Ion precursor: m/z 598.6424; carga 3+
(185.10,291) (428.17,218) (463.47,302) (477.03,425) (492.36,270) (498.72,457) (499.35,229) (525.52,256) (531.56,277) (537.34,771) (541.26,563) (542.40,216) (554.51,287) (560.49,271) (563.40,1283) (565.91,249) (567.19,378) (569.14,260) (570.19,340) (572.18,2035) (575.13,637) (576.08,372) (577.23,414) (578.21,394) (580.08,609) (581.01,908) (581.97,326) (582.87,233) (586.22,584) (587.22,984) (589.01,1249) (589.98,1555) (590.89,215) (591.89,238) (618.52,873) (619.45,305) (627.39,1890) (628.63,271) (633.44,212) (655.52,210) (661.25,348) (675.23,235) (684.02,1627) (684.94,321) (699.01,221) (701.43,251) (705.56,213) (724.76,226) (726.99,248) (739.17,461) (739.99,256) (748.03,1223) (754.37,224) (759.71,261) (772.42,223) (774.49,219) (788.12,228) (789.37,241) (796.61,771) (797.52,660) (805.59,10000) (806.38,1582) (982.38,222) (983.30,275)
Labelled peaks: 586.22 y6; 701.43 y7; 563.40 y11^2; 627.39 y12^2; 684.02 y13^2; 748.03 y14^2; 805.59 y15^2; 185.10 b2; 428.17 b4; 541.26 b5; 618.52 y12-H2O^2; 542.40 b5 M+1
Potential peptides: {"ALDQLQEAHSDTIGAPK": "very likely, 90%"}
Formula: C76H124N22O28; Monoisotopic mass: 1792.8955 Da; Mass error: +5.5 ppm; Matched intensity: 45%; Bonds covered: 7 of 16; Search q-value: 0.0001; Neutral mass: 1792.905 Da; Order not shown by the fragments: A1-L2, E7-S10, T12-K17

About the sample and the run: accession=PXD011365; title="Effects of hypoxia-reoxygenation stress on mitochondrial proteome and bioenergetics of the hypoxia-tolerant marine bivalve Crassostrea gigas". The sample comes from Magallana gigas. Conditions of this sample: material: gill mitochondria; extract: phosphoprotein-enriched mitochondrial proteins. Enzyme used for proteolysis: trypsin. Fragment m/z values are accurate only to about 0.5.